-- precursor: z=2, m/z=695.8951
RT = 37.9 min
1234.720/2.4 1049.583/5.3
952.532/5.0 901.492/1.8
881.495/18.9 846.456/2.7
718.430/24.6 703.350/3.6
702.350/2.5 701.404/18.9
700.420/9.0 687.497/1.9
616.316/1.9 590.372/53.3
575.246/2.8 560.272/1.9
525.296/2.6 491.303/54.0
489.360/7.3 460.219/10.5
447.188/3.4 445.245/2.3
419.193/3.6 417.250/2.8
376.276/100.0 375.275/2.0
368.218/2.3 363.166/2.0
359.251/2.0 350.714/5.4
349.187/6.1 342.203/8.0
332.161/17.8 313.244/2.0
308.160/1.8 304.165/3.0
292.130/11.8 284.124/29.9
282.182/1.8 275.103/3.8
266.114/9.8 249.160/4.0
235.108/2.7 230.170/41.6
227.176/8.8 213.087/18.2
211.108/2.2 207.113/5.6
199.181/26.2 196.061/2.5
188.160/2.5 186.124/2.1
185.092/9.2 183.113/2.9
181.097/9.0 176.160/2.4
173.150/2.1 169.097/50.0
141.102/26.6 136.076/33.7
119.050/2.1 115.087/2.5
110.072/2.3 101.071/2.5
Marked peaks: y(1) (376.276), y(2) (491.303), y(3) (590.372), y(4) (718.430), y(5) (881.495), y(6) (952.532), y(7) (1049.583), y(7)++ (525.296), b(2) (227.176), b(3) (342.203), y(1)-NH3 (359.251), y(4)-H2O (700.420), y(4)-NH3 (701.404), a(2) (199.181), internal-PA-CO (141.102), internal-PA (169.097), internal-DP-CO (185.092), internal-AY-CO (207.113), internal-DP (213.087), internal-AY (235.108), internal-DPA (284.124), internal-YQ (292.130), internal-PAY (332.161), internal-AYQ (363.166), internal-DPAY (447.188), internal-PAYQ (460.219), imm. Q (101.071), imm. Y (136.076), whole tag (230.170)
ID: ILDPAYQVDK[TMT6plex]
Estimated confidence: 0.99
Protein match: Myosin-binding protein C, slow-type (Mybpc1, A0A571BEN1)
Position in protein: 244-253
Precursor neutral mass: 1389.776 Da
Residues the ladder does not order: none

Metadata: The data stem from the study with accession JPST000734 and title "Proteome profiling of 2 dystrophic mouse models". This one is from Mus musculus. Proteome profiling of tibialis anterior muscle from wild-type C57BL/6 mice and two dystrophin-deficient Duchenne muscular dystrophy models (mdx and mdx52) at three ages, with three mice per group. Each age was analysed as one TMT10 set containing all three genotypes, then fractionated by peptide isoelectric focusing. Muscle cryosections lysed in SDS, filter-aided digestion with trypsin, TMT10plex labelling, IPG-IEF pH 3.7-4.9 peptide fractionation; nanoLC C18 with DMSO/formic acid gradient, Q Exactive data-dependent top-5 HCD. Experimental condition: strain: C57BL/6 background; material: tibialis anterior muscle; health: mixed: healthy and Duchenne muscular dystrophy models; time: 80 weeks of age; multiplexed genotypes: wild type, mdx, mdx52 (3 mice each); fraction: IEF fraction 28. The proteins were cleaved with trypsin. The measurements used Q Exactive as the mass spectrometer and HCD for fragmentation.